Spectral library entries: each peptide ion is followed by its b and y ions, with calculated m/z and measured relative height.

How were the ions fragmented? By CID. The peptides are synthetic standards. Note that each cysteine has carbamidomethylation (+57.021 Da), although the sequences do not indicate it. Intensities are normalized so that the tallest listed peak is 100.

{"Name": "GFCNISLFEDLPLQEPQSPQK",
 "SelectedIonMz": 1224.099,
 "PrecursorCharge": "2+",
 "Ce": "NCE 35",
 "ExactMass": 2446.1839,
 "ions": [[365.128, 1, "b3"], [372.224, 3, "y3"], [459.256, 3, "y4"], [479.171, 1, "b4"], [576.306, 1, "y10++"], [587.315, 1, "y5"], [592.255, 6, "b5"], [679.287, 2, "b6"], [684.367, 31, "y6"], [690.362, 1, "y12++"], [792.371, 5, "b7"], [813.410, 17, "y7"], [828.417, 1, "y14++"], [928.475, 1, "y16++"], [939.439, 7, "b8"], [941.469, 7, "y8"], [985.017, 1, "y17++"], [1042.039, 1, "y18++"], [1054.553, 1, "y9"], [1068.482, 6, "b9"], [1151.605, 100, "y10"], [1183.509, 11, "b10"], [1264.690, 19, "y11"], [1296.593, 32, "b11"], [1379.717, 15, "y12"], [1393.646, 1, "b12"], [1506.730, 5, "b13"], [1508.759, 21, "y13"], [1634.788, 10, "b14"], [1655.828, 28, "y14"], [1763.831, 17, "b15"], [1768.912, 5, "y15"], [1855.944, 16, "y16"], [1860.884, 1, "b16"], [1969.028, 1, "y17"], [1988.942, 3, "b17"]]}

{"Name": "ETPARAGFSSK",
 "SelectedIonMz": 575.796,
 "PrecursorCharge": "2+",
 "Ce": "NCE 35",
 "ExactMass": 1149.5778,
 "ions": [[231.098, 2, "b2"], [234.145, 3, "y2"], [298.656, 1, "y6++"], [321.177, 4, "y3"], [328.150, 1, "b3"], [342.177, 1, "b7++"], [376.706, 1, "y7++"], [399.187, 1, "b4"], [412.225, 1, "y8++"], [415.711, 1, "b8++"], [459.227, 1, "b9++"], [460.751, 100, "y9++"], [468.245, 2, "y4"], [502.743, 2, "b10++"], [511.275, 47, "y10++"], [525.267, 3, "y5"], [555.289, 2, "b5"], [596.304, 4, "y6"], [626.326, 1, "b6"], [683.347, 2, "b7"], [752.405, 2, "y7"], [823.442, 2, "y8"], [830.416, 5, "b8"], [917.448, 4, "b9"], [920.495, 24, "y9"], [1004.480, 7, "b10"], [1021.543, 1, "y10"]]}

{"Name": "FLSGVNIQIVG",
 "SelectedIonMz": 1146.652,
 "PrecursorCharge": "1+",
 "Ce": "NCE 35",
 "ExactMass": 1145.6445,
 "ions": [[348.192, 1, "b3"], [405.213, 1, "b4"], [416.250, 2, "y4"], [504.282, 2, "b5"], [529.334, 1, "y5"], [618.325, 4, "b6"], [643.377, 2, "y6"], [731.409, 26, "b7"], [742.446, 2, "y7"], [799.467, 3, "y8"], [859.467, 20, "b8"], [886.499, 4, "y9"], [972.551, 68, "b9"], [999.583, 1, "y10"], [1071.620, 100, "b10"]]}

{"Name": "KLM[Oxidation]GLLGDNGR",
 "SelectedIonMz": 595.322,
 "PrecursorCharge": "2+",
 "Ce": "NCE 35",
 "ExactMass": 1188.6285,
 "ions": [[175.119, 2, "y1"], [232.140, 2, "y2"], [242.186, 8, "b2"], [259.620, 1, "y5++"], [280.167, 1, "b5++"], [316.162, 1, "y6++"], [336.709, 1, "b6++"], [346.183, 100, "y3"], [365.220, 1, "b7++"], [372.704, 4, "y7++"], [389.222, 6, "b3"], [401.214, 1, "y8++"], [422.733, 1, "b8++"], [446.243, 3, "b4"], [461.210, 9, "y4"], [474.732, 4, "y9++"], [479.755, 2, "b9++"], [508.266, 1, "b10++"], [518.232, 78, "y5"], [531.274, 13, "y10++"], [559.327, 24, "b5"], [631.316, 78, "y6"], [672.411, 22, "b6"], [729.433, 6, "b7"], [744.400, 14, "y7"], [801.421, 79, "y8"], [844.460, 70, "b8"], [948.457, 54, "y9"], [958.503, 3, "b9"], [1015.524, 3, "b10"], [1061.541, 35, "y10"]]}

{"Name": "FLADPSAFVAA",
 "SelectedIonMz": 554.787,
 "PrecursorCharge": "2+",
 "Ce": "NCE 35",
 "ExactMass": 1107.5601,
 "ions": [[161.092, 7, "y2"], [260.160, 9, "y3"], [261.160, 12, "b2"], [332.197, 13, "b3"], [407.229, 40, "y4"], [447.224, 85, "b4"], [478.266, 12, "y5"], [544.277, 13, "b5"], [565.298, 3, "y6"], [631.309, 7, "b6"], [662.351, 40, "y7"], [702.346, 40, "b7"], [777.378, 17, "y8"], [848.415, 9, "y9"], [849.414, 24, "b8"], [948.483, 100, "b9"], [961.499, 2, "y10"], [1019.520, 19, "b10"]]}

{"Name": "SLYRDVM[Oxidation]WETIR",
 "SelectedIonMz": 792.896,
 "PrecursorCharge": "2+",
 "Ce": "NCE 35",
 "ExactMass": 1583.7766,
 "ions": [[288.203, 8, "y2"], [364.187, 3, "b3"], [389.251, 79, "y3"], [426.208, 1, "y6++"], [441.213, 1, "b7++"], [518.293, 18, "y4"], [520.288, 25, "b4"], [533.255, 2, "y8++"], [534.253, 2, "b8++"], [598.774, 5, "b9++"], [611.306, 5, "y9++"], [635.315, 100, "b5"], [649.298, 12, "b10++"], [692.838, 8, "y10++"], [704.373, 35, "y5"], [734.383, 20, "b6"], [749.380, 18, "y11++"], [851.408, 21, "y6"], [881.419, 21, "b7"], [950.476, 67, "y7"], [1065.503, 39, "y8"], [1067.498, 21, "b8"], [1196.541, 61, "b9"], [1221.604, 1, "y9"], [1297.588, 14, "b10"], [1384.668, 2, "y10"], [1410.672, 30, "b11"]]}

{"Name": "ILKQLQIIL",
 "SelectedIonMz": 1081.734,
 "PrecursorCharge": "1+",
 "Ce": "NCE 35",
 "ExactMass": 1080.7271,
 "ions": [[355.270, 3, "b3"], [358.270, 1, "y3"], [483.329, 9, "b4"], [486.329, 1, "y4"], [596.413, 14, "b5"], [599.413, 1, "y5"], [724.472, 42, "b6"], [727.471, 1, "y6"], [837.556, 62, "b7"], [855.566, 8, "y7"], [950.640, 100, "b8"], [968.650, 2, "y8"]]}

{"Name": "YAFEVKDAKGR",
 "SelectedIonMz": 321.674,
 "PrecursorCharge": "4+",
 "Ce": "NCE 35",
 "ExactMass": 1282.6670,
 "ions": [[175.119, 11, "y1"], [180.621, 3, "y3++"], [216.140, 100, "y4++"], [225.470, 1, "y6+++"], [232.140, 12, "y2"], [235.108, 11, "b2"], [258.492, 18, "y7+++"], [337.701, 2, "y6++"], [350.529, 26, "y9+++"], [360.235, 2, "y3"], [369.695, 1, "b6++"], [374.208, 39, "y10+++"], [382.176, 2, "b3"], [387.235, 4, "y7++"], [427.208, 33, "b7++"], [451.756, 4, "y8++"], [511.219, 2, "b4"], [525.291, 1, "y9++"], [526.774, 1, "b9++"], [546.299, 1, "y5"], [555.285, 1, "b10++"], [560.809, 1, "y10++"], [610.287, 1, "b5"], [738.382, 1, "b6"]]}

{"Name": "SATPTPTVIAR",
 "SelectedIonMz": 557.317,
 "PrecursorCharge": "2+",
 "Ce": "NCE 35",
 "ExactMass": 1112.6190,
 "ions": [[159.076, 1, "b2"], [175.119, 1, "y1"], [246.156, 2, "y2"], [260.124, 20, "b3"], [280.182, 1, "y5++"], [328.708, 2, "y6++"], [357.177, 1, "b4"], [359.240, 4, "y3"], [379.232, 1, "y7++"], [427.758, 100, "y8++"], [458.225, 4, "b5"], [458.309, 4, "y4"], [478.282, 79, "y9++"], [559.356, 1, "y5"], [656.325, 14, "b7"], [656.409, 14, "y6"], [755.393, 2, "b8"], [757.457, 5, "y7"], [854.509, 73, "y8"], [868.477, 2, "b9"], [939.515, 1, "b10"], [955.557, 3, "y9"], [1026.594, 1, "y10"]]}

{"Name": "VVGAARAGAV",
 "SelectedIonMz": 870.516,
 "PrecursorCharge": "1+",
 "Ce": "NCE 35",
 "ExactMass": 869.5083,
 "ions": [[256.166, 1, "b3"], [317.182, 1, "y4"], [327.203, 1, "b4"], [398.240, 3, "b5"], [473.283, 1, "y5"], [544.320, 3, "y6"], [554.341, 16, "b6"], [615.357, 2, "y7"], [625.378, 3, "b7"], [672.379, 3, "y8"], [682.399, 2, "b8"], [753.437, 11, "b9"], [771.447, 100, "y9"]]}

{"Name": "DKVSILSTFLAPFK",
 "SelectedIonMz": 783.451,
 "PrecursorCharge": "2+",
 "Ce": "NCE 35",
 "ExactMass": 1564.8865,
 "ions": [[244.129, 6, "b2"], [294.181, 3, "y2"], [343.198, 17, "b3"], [391.234, 47, "y3"], [412.239, 2, "y7++"], [422.742, 1, "b8++"], [430.230, 5, "b4"], [462.271, 35, "y4"], [496.277, 1, "b9++"], [512.297, 1, "y9++"], [543.314, 23, "b5"], [552.819, 1, "b10++"], [575.355, 10, "y5"], [588.337, 1, "b11++"], [612.355, 1, "y11++"], [656.398, 28, "b6"], [661.890, 1, "y12++"], [710.398, 1, "b13++"], [722.424, 16, "y6"], [725.937, 21, "y13++"], [743.430, 11, "b7"], [823.471, 23, "y7"], [844.477, 6, "b8"], [910.503, 80, "y8"], [991.546, 7, "b9"], [1023.587, 100, "y9"], [1104.630, 31, "b10"], [1136.671, 23, "y10"], [1175.667, 51, "b11"], [1223.703, 90, "y11"], [1272.720, 1, "b12"], [1322.772, 40, "y12"], [1419.788, 5, "b13"], [1450.867, 1, "y13"]]}

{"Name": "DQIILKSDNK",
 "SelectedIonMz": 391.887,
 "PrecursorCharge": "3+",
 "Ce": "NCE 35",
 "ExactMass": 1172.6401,
 "ions": [[131.081, 1, "y2++"], [147.113, 4, "y1"], [232.111, 1, "y4++"], [244.093, 29, "b2"], [261.156, 40, "y2"], [296.158, 9, "y5++"], [352.701, 25, "y6++"], [356.224, 6, "b6++"], [357.177, 14, "b3"], [376.183, 9, "y3"], [399.740, 1, "b7++"], [409.243, 37, "y7++"], [457.253, 15, "b8++"], [463.215, 11, "y4"], [465.785, 100, "y8++"], [470.261, 10, "b4"], [529.814, 3, "y9++"], [583.345, 4, "b5"], [591.310, 2, "y5"], [704.394, 2, "y6"], [711.440, 1, "b6"], [798.472, 1, "b7"], [817.478, 1, "y7"], [913.499, 1, "b8"], [1027.542, 1, "b9"]]}

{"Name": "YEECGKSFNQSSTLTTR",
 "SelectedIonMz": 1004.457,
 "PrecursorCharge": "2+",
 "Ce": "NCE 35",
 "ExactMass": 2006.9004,
 "ions": [[293.113, 1, "b2"], [377.214, 5, "y3"], [422.156, 3, "b3"], [490.298, 4, "y4"], [501.205, 4, "b8++"], [504.259, 2, "y9++"], [558.227, 2, "b9++"], [582.186, 4, "b4"], [591.346, 7, "y5"], [621.310, 2, "y11++"], [622.256, 2, "b10++"], [639.208, 3, "b5"], [678.378, 13, "y6"], [685.357, 8, "y12++"], [709.288, 2, "b12++"], [713.868, 5, "y13++"], [765.410, 20, "y7"], [767.303, 16, "b6"], [793.883, 26, "y14++"], [816.354, 1, "b14++"], [854.335, 9, "b7"], [858.404, 39, "y15++"], [866.878, 3, "b15++"], [893.469, 18, "y8"], [917.402, 3, "b16++"], [922.926, 7, "y16++"], [1007.512, 8, "y9"], [1115.446, 6, "b9"], [1154.580, 29, "y10"], [1241.612, 100, "y11"], [1243.505, 6, "b10"], [1330.537, 2, "b11"], [1369.707, 6, "y12"], [1417.569, 2, "b12"], [1426.729, 15, "y13"], [1518.617, 2, "b13"], [1586.759, 4, "y14"], [1631.701, 3, "b14"], [1715.802, 2, "y15"], [1732.748, 3, "b15"], [1833.796, 2, "b16"]]}

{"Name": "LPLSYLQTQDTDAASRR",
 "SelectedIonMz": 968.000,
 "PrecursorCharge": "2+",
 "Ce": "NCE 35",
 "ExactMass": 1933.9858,
 "ions": [[324.228, 3, "b3"], [331.220, 1, "y2"], [411.260, 4, "b4"], [418.252, 3, "y3"], [446.218, 1, "y8++"], [489.289, 3, "y4"], [510.247, 3, "y9++"], [560.326, 100, "y5"], [574.324, 15, "b5"], [675.353, 4, "y6"], [681.342, 7, "y12++"], [687.408, 12, "b6"], [762.874, 7, "y13++"], [776.401, 93, "y7"], [806.390, 32, "y14++"], [815.466, 19, "b7"], [862.932, 14, "y15++"], [891.428, 9, "y8"], [911.458, 10, "y16++"], [916.514, 11, "b8"], [1019.486, 1, "y9"], [1044.572, 9, "b9"], [1120.534, 5, "y10"], [1159.599, 76, "b10"], [1248.593, 3, "y11"], [1260.647, 3, "b11"], [1361.677, 3, "y12"], [1375.674, 61, "b12"], [1446.711, 2, "b13"], [1517.748, 1, "b14"], [1611.772, 2, "y14"], [1724.856, 1, "y15"], [1760.881, 14, "b16"]]}